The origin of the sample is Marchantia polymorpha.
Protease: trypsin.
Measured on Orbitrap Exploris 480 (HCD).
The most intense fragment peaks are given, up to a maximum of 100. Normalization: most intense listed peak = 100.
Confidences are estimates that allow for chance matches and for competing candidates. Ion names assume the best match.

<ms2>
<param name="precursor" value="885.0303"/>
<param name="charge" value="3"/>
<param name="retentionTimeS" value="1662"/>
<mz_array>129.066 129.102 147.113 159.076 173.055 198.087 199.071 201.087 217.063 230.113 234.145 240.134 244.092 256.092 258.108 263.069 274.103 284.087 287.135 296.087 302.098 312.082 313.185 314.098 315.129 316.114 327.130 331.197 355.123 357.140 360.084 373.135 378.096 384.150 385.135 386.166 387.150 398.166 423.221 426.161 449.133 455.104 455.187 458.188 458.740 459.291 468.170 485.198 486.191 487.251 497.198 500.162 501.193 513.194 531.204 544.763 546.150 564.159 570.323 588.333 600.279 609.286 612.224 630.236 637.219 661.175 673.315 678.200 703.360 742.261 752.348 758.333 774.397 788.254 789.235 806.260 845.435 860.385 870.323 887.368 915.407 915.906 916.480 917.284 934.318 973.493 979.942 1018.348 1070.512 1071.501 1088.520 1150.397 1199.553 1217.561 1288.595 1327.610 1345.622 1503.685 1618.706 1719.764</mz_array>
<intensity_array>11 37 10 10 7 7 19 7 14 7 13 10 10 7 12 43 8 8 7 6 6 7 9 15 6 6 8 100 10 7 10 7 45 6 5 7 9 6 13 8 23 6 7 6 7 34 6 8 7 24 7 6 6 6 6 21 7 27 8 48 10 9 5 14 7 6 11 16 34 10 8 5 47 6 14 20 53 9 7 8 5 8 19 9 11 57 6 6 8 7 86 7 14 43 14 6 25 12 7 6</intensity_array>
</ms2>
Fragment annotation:
internal GA 129.066
y1-H2O 129.102
y1 147.113
internal GT 159.076
internal DG 173.055
b2-CH4SO 199.071
internal AE 201.087
internal QT 230.113
y2 234.145
internal N[Deamidated]GA 244.092
internal TDG-H2O 256.092
internal GAE 258.108
b2 263.069
internal TDG 274.103
internal GTGA 287.135
internal DDA 302.098
y3-H2O 313.185
b3-CH4SO 314.098
internal N[Deamidated]GAA 315.129
internal AEN[Deamidated] 316.114
y3 331.197
b3-H2O 360.084
internal GAEN[Deamidated] 373.135
b3 378.096
b4-CH4SO 385.135
internal AADE 387.150
y8 2+ 423.221
b4 449.133
y9 2+ 458.740
y4 459.291
internal DNQQ 486.191
y10 2+ 487.251
b5-CH4SO 500.162
y11 2+ 544.763
b5-H2O 546.150
b5 564.159
y5-H2O 570.323
y5 588.333
y12-H2O 2+ 600.279
y12 2+ 609.286
b6-NH3 661.175
y14 2+ 673.315
b6 678.200
y6 703.360
b7-CH4SO 742.261
y16 2+ 752.348
y7 774.397
b7-H2O 788.254
b7-NH3 789.235
b7 806.260
y8 845.435
y18 2+ 860.385
b8-CH4SO 870.323
y19-H2O 2+ 915.407
y19-NH3 2+ 915.906
y9 916.480
b8-NH3 917.284
b8 934.318
y10 973.493
b9-NH3 1018.348
y11-H2O 1070.512
y11-NH3 1071.501
y11 1088.520
b10 1150.397
y12-H2O 1199.553
y12 1217.561
y13 1288.595
y14-H2O 1327.610
y14 1345.622
y16 1503.685
y17 1618.706
y18 1719.764
Best hit: M[Oxidation]DDADNQQTDGTGAEN[Deamidated]GAAADEKPSK, probability 0.99
Modified residues: oxidation on M1 and deamidation on N16; Elemental formula: C102H161N31O50S; Theoretical neutral mass: 2652.0729 Da; Backbone bonds with an ion: 23 of 25; Source protein: Uncharacterized protein (AXG93_209s1180, A0A176VHK3); Protein positions: 536-561; Precursor neutral mass: 2652.069 Da